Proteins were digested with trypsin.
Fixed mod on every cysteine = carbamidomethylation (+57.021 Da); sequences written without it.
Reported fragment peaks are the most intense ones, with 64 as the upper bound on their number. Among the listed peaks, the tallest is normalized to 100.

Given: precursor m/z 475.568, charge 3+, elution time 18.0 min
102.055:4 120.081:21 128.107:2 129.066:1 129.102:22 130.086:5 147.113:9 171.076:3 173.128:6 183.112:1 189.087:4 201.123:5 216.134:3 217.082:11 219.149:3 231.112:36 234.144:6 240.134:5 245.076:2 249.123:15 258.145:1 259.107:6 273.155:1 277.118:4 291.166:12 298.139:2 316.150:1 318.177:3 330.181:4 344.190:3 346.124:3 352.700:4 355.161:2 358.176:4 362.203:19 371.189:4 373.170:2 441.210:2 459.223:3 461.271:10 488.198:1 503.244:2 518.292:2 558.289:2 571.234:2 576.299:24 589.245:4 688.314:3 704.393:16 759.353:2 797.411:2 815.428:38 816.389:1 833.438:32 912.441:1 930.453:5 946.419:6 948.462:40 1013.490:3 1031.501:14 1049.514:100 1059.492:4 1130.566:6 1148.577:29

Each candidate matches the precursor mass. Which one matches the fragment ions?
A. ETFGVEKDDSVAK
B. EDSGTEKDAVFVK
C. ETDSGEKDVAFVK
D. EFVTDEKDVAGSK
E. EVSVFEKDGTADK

Option D. Matched ions (b and y): 1 for A, 2 for B, 2 for C, 13 for D and 2 for E.

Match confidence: very strong
Annotated peaks: 1049.514 [y10+], 948.462 [y9+], 815.428 [y8-H2O+], 833.438 [y8+], 1148.577 [y11+], 576.299 [y6+], 129.102 [y1-H2O+], 120.081 [immonium F], 362.203 [y4+], 704.393 [y7+], 249.123 [a2+], 1031.501 [y10-H2O+], 291.166 [y3+], 217.082 [internal TD], 461.271 [y5+], 147.113 [y1+], 173.128 [internal VT-CO], 259.107 [b2-H2O+], 946.419 [b8-H2O+], 1130.566 [y11-H2O+], 234.144 [y2+], 240.134 [internal EK-H2O], 930.453 [y9-H2O+], 201.123 [internal VT], 130.086 [y1-NH3+], 102.055 [a1+], 352.700 [y7++], 189.087 [internal TD-CO], 277.118 [b2+], 358.176 [b3-H2O+], 459.223 [b4-H2O+], 346.124 [internal TDE], 344.190 [y4-H2O+], 216.134 [y2-H2O+], 558.289 [y6-H2O+], 355.161 [internal DEK-H2O], 373.170 [internal DEK], 245.076 [internal DE], 298.139 [internal VTD-H2O], 488.198 [internal DEKD], 273.155 [y3-H2O+], 183.112 [internal VT-H2O], 258.145 [internal EK], 129.066 [internal AG], 316.150 [internal VTD]